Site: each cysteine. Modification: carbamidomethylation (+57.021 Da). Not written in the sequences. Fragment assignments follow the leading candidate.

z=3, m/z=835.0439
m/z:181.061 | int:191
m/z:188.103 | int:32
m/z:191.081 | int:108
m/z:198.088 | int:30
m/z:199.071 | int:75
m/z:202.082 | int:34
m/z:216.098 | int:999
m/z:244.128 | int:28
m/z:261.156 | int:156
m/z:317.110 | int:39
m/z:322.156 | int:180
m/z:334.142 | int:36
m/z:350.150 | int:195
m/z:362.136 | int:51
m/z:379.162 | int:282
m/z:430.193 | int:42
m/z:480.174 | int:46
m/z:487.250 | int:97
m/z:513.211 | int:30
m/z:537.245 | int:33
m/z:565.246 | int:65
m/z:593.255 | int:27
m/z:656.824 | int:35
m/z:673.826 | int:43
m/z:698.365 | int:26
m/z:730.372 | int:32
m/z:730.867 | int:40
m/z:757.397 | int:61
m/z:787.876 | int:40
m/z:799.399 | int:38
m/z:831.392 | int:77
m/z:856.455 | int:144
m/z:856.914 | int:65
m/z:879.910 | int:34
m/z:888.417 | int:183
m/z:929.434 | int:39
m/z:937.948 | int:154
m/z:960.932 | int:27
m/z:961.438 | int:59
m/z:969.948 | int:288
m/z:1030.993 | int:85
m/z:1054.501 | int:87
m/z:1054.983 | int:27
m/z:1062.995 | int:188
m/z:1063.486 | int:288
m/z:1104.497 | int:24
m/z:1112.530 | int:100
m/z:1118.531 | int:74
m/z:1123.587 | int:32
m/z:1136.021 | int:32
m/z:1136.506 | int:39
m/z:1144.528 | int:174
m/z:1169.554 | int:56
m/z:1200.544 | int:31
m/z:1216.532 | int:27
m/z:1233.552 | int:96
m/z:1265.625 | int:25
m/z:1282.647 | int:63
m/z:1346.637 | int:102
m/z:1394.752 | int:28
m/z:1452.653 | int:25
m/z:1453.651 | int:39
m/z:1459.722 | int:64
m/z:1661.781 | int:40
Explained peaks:
261.156: y2
487.250: y4
244.128: y4++
757.397: y6
856.455: y7
1118.531: y9
1233.552: y10
1346.637: y11
673.826: y11++
1459.722: y12
730.372: y12++
787.876: y13++
1661.781: y14
831.392: y14++
888.417: y15++
969.948: y16++
1062.995: y17++
1144.528: y18++
216.098: b2
379.162: b3
565.246: b4
1169.554: y10-CH4SO
1216.532: y10-NH3
1282.647: y11-CH4SO
698.365: y12-CH4SO++
799.399: y14-CH4SO++
879.910: y15-NH3++
937.948: y16-CH4SO++
960.932: y16-H2O++
961.438: y16-NH3++
1030.993: y17-CH4SO++
1136.021: y18-NH3++
198.088: b2-H2O
199.071: b2-NH3
362.136: b3-NH3
188.103: a2
537.245: a4
202.082: int(NS)
317.110: int(NSD)
322.156: int(YW-CO)
350.150: int(YW)
430.193: int(NSDI)
480.174: int(YNSD)
513.211: int(YWY)
Assignment: SQYWYNSDILDM[Oxidation]DVRNPENK
Estimated confidence: high
Modified residues: oxidation on M12
Molecular formula: C108H159N29O38S
Calculated monoisotopic mass: 2502.1122 Da
Cleavages seen: 14 of 19
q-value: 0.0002
Species: Ramazzottius varieornatus
Neutral mass: 2502.110 Da
Order not fixed by the main ion series: S1-Q2, M12-D13, R15-N16, P17-E18, N19-K20

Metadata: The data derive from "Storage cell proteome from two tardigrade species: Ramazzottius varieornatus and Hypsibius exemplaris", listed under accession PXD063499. Species in the dataset: Ramazzottius varieornatus and Hypsibius exemplaris. Experimental condition: material: storage cells; treatment: starved 48 h. Digestion enzyme: trypsin. Mass spectrometer Orbitrap Exploris 480, fragmentation HCD.